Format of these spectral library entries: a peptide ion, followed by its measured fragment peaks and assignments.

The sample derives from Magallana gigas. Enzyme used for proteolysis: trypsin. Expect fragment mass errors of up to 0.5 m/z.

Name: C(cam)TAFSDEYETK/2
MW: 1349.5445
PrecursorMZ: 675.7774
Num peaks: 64
248.23 58 y2
262.11 100 b2
304.23 53
315.25 89 b3-H2O
333.15 189 b3
377.24 117 y3
433.18 51
452.17 67 a4
480.07 134 b4
540.26 69 y4
545.32 50 y9^2
547.22 76
561.28 57
575.27 49
617.45 79
618.45 62
621.36 67
626.55 610
627.36 190
635.49 68
636.48 58
637.73 54
640.62 77
641.32 61
645.00 75
645.95 72
646.98 60
648.01 73
651.44 51
653.32 52
654.16 49
654.99 95
657.52 150
658.36 330
659.23 372
660.16 95
661.59 51
664.17 86 b6-H2O
665.11 70
666.62 735 p-H2O^2
667.43 999
784.28 106 y6
785.34 72
791.42 135
792.41 57
805.32 51
819.36 48
862.48 95
871.31 555 y7
872.28 267 y7 13C
873.28 47
904.43 59
905.40 50
906.34 57
975.41 51
991.38 59
1018.31 408 y8
1019.32 282 y8 13C
1020.31 50
1089.35 410 y9
1090.40 250 y9 13C
1091.40 84
1103.34 51 b9
1104.36 53
Probability correct: 0.99

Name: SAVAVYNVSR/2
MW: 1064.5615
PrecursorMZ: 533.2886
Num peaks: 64
258.24 44 b3
261.26 34
262.26 57 y2
327.34 39
329.33 76 b4
393.98 42
395.03 34
400.44 35
410.33 57 b5-H2O
428.34 164 b5
450.17 36
454.43 136 y8^2
460.31 70
475.39 87 y4
476.51 59
491.66 73
496.88 37
497.93 172
499.31 224
500.39 57
505.65 64
506.76 54
510.58 46
511.45 34
513.19 40
514.45 77
515.45 208
516.36 69
517.38 34
518.21 58
519.30 34
520.31 34
521.34 102
522.26 53
523.98 999 p-H2O^2
524.83 255
525.91 59
526.85 63
580.65 36
582.67 34
591.37 82 b6
602.37 33
604.46 94
629.36 71
632.12 60
635.57 273
636.57 67
638.42 307 y5
671.17 34
692.45 46
697.98 35
699.59 167
700.56 60
737.46 118 y6
804.45 138 b8
805.42 43 b8 13C
808.50 173 y7
818.45 59
819.42 37
891.47 38 b9
917.49 56
918.58 37
935.52 92
936.51 54
Probability correct: 0.99

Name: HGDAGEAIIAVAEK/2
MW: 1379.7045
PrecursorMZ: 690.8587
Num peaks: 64
347.29 128 y3
404.35 121
413.24 107
432.64 119
446.39 93 y4
468.41 173
517.39 278 y5
533.31 110
554.57 101
561.71 95
567.32 109 b6
578.34 80
590.45 227
604.31 228
626.50 92
630.41 174 y6
638.23 135 b7
639.19 86
655.63 213
660.26 81
661.34 88
662.32 82
663.39 108
664.64 799
666.56 84
667.62 83
672.44 466
673.41 321
674.45 126
678.37 129
679.27 115
680.62 206
681.74 999 p-H2O^2
682.48 355
717.38 138
749.58 139
751.47 249 b8
752.46 85 b8 13C
758.24 120
789.53 329
799.40 81
814.54 142 y8
852.31 106
864.49 314 b9
865.55 145 b9 13C
877.49 163
878.54 85
908.50 103
935.50 154 b10
948.52 108
1000.58 179 y10
1006.53 80
1034.52 217 b11
1035.58 93 b11 13C
1071.62 209 y11
1072.63 80 y11 13C
1105.59 114 b12
1106.65 83 b12 13C
1152.58 98
1186.62 182 y12
1187.63 88 y12 13C
1234.64 134 b13
1243.69 194 y13
1244.68 143 y13 13C
Probability correct: 0.99

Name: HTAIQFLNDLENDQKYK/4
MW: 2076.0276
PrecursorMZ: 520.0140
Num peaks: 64
233.24 215
249.18 83
261.19 241
276.27 196 b5^2
282.05 90
349.69 130 b6^2
374.34 84
405.28 76 b4-H2O
406.32 182
417.14 80
423.20 173 b4
436.41 122
440.17 105
455.17 79
460.54 81
461.91 75
484.35 98
485.27 179
491.31 77
493.29 149
494.05 90
495.95 100
499.12 103
501.23 274
502.26 432
504.18 184
506.40 81
507.55 180
508.39 172
510.16 500
511.03 899
511.83 245
546.69 86
551.12 206
575.95 125
576.69 76 y9^2
577.41 141
589.71 102
595.28 99
601.57 114
604.62 83
610.09 80
617.28 101
621.29 91
622.27 242
623.34 107
625.66 163
633.65 500 y10^2
634.44 391
640.42 406
641.52 194
655.58 94
667.27 311
679.58 117
690.54 460 y11^2
691.36 140
698.36 190 b6
705.57 85
763.81 526 y12^2
764.41 620
780.35 999
810.37 308
811.36 132
827.50 85
Probability correct: 0.99